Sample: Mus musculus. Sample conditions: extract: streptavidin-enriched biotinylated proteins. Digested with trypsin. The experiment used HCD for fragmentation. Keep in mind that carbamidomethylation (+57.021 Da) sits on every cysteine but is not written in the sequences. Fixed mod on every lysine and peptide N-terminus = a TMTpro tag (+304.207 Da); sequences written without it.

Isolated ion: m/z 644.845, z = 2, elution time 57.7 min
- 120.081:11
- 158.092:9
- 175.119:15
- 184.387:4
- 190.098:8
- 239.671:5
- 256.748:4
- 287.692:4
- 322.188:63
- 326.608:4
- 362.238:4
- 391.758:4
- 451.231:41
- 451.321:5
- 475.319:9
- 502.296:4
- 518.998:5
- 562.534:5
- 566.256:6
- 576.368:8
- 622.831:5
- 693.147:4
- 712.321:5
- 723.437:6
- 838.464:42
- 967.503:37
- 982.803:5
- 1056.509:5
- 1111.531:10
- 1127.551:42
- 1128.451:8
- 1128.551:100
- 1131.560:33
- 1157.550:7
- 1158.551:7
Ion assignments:
* 175.119 = y1 +R
* 322.188 = y2 +F
* 451.231 = y3 +E
* 566.256 = y4 +D
* 362.238 = b1 +G
* 475.319 = b2 +I
* 576.368 = b3 +T
* 723.437 = b4 +F
* 838.464 = b5 +D
* 967.503 = b6 +E
* 158.092 = y1-NH3
* 120.081 = immonium F
Candidates, best first: {"GITFDEFR": "99%"}
Chemical formula: C53[13C]7H90N12[15N]2O17; Explained intensity: 47%; Bonds covered: 7 of 7; Species: Mus musculus